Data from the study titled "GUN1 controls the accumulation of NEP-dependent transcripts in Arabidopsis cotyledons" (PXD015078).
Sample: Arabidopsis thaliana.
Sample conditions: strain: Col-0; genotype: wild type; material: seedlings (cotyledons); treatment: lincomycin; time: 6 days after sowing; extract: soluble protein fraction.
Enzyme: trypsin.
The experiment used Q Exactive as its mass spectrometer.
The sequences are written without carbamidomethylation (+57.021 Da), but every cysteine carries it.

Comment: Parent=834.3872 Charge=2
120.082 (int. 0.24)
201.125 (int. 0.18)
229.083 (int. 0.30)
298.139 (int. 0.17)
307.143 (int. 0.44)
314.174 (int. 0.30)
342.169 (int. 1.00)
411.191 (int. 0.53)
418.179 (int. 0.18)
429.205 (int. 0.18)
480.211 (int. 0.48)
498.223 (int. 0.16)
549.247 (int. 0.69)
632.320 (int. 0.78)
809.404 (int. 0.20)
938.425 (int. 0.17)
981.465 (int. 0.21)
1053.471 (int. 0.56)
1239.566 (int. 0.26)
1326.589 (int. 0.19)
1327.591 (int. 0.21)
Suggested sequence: (ac)-ADLSSVDEFLNQCK [0.99]
Mods: acetylation on the N-terminus
Formula: C70H110N18O27S
Precursor error: +5.4 ppm
Matched intensity: 78%
Measured neutral mass: 1666.760 Da
Stretches of unproven order: A1-D2, S5-V6, F9-L10, N11-Q12, C13-K14
Assignments:
120.082 (int. 0.24) (imm(F))
201.125 (int. 0.18) (LS internal)
229.083 (int. 0.30) (b2)
298.139 (int. 0.17) (?)
307.143 (int. 0.44) (y2)
314.174 (int. 0.30) (a3)
342.169 (int. 1.00) (b3)
411.191 (int. 0.53) (b4-H2O)
418.179 (int. 0.18) (y3-NH3)
429.205 (int. 0.18) (b4)
480.211 (int. 0.48) (?)
498.223 (int. 0.16) (b5-H2O)
549.247 (int. 0.69) (y4)
632.320 (int. 0.78) (?)
809.404 (int. 0.20) (y6)
938.425 (int. 0.17) (y7)
981.465 (int. 0.21) (?)
1053.471 (int. 0.56) (y8)
1239.566 (int. 0.26) (y10)
1326.589 (int. 0.19) (y11)
1327.591 (int. 0.21) (y11 isotope)